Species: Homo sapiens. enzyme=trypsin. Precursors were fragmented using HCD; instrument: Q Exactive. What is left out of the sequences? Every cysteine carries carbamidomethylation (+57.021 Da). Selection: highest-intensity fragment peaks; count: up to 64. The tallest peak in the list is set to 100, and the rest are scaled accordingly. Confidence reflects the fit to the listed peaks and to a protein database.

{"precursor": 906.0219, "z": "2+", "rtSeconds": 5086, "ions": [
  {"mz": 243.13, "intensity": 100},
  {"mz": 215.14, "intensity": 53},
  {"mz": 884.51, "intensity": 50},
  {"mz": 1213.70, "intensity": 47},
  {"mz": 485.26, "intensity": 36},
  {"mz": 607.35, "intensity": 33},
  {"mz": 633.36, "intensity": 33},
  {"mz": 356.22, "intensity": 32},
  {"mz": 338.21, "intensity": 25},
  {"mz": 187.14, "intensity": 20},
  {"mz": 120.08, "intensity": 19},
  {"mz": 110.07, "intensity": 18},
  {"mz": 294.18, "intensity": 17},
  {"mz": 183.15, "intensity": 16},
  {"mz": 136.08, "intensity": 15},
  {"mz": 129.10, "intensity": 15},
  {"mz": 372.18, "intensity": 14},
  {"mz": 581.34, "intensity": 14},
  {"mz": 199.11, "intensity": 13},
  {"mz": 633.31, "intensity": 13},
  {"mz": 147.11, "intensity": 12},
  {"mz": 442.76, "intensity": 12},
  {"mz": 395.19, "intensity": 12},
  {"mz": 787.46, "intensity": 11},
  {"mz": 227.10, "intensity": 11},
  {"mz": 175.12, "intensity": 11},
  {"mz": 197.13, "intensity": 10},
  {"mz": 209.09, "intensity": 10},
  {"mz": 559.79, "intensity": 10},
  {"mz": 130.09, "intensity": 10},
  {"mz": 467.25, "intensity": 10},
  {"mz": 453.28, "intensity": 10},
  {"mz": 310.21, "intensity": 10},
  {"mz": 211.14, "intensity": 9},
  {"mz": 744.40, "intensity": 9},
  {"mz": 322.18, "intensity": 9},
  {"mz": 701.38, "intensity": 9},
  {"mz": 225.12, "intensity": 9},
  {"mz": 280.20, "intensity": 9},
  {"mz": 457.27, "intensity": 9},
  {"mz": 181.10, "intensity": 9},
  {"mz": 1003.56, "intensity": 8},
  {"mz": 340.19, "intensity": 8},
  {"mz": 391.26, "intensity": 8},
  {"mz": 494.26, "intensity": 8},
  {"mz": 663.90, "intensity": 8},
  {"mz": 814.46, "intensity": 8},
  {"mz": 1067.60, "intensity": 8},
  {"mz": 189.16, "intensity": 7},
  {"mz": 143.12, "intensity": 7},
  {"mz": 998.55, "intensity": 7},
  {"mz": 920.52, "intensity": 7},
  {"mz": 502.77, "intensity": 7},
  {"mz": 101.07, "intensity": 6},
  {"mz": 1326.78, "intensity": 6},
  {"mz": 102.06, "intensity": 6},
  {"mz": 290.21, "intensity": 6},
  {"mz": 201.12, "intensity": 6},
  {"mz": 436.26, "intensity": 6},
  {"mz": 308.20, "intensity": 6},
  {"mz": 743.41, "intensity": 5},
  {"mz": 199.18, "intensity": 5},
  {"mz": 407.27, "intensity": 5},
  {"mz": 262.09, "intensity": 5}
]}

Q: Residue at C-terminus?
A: It is lysine (K).

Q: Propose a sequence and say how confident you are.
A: EIIELPLK(+114.04)QPELFK - 99%

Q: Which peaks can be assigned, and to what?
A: 243.13 is b2 | 215.14 is a2 | 1213.70 is y9 | 485.26 is b4 | 607.35 is y9^2 | 633.36 is y5 | 356.22 is b3 | 338.21 is b3-H2O | 120.08 is imm F | 294.18 is y2 | 183.15 is internal LP-CO | 129.10 is y1-H2O | 581.34 is internal PLK(+114.04)Q | 199.11 is internal PE-CO | 147.11 is y1 | 227.10 is internal PE | 209.09 is internal PE-H2O | 130.09 is y1-NH3 | 467.25 is b4-H2O | 453.28 is internal PLK(+114.04) | 211.14 is internal LP | 744.40 is y6-NH3 | 322.18 is internal ELP-H2O | 225.12 is b2-H2O | 457.27 is a4 | 1003.56 is y7 | 340.19 is internal ELP | 663.90 is y10^2 | 101.07 is imm Q | 1326.78 is y10 | 102.06 is a1 | 743.41 is y6-H2O | 407.27 is y3

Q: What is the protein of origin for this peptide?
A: ATPase family gene 2 protein homolog A (AFG2A, Q8NB90), residues 367 to 380.